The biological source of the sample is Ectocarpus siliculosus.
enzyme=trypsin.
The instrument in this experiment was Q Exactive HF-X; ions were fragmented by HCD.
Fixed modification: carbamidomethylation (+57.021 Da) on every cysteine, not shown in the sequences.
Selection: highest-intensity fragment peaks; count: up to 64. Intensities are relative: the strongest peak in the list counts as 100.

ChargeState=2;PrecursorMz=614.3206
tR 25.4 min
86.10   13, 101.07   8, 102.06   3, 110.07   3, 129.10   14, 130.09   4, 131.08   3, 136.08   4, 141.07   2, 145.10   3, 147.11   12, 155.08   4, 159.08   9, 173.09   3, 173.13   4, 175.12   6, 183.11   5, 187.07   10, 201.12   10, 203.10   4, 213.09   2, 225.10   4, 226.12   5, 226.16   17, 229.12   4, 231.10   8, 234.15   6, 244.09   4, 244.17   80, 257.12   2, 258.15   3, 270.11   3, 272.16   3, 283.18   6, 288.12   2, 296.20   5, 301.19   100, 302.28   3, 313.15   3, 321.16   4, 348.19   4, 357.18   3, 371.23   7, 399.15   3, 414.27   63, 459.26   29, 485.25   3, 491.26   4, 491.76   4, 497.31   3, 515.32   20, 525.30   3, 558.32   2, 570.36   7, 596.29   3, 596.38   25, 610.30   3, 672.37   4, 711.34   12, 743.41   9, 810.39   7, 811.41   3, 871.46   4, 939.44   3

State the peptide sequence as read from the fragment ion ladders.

For precursor m/z 614.3206 and charge 2+: neutral mass 1226.627 Da.

Take water plus a proton (19.018) as the start and read the y series from the C-terminus:
y1 147.11: +128.09 = K
y2 234.15: +87.04 = S
y4 459.26: +225.11 = maybe P + Q; order not shown
y5 558.32: +99.06 = V
y6 672.37: +114.05 = N
y7 743.41: +71.04 = A
y8 871.46: +128.05 = Q
From the final y ion to the full peptide (MH+): 356.17 = a gap, left open

b ions in order from the N-terminus, measured from a proton (1.007):
b2 229.12: +228.11 = maybe D + L/I, or E + V, or M + P; order not shown
b3 357.18: +128.06 = Q

Combined: [gap 228.11]QQANV[gap 225.11]SK. These steps give only the mass of each gap.

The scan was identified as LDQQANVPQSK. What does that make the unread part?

LD weighs 228.111, for the gap of 228.11.
PQ weighs 225.111, for the gap of 225.11.
Whole peptide: calculated 1226.626 Da, measured 1226.627.

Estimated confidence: 0.99
Fragment annotation:
86.10,imm. L/I
101.07,imm. Q
129.10,y1-18
130.09,y1-17
147.11,y1
201.12,a2
229.12,b2
234.15,y2
357.18,b3
459.26,y4
491.26,y9-18^2
491.76,y9-18^2 iso1
558.32,y5
672.37,y6
743.41,y7
871.46,y8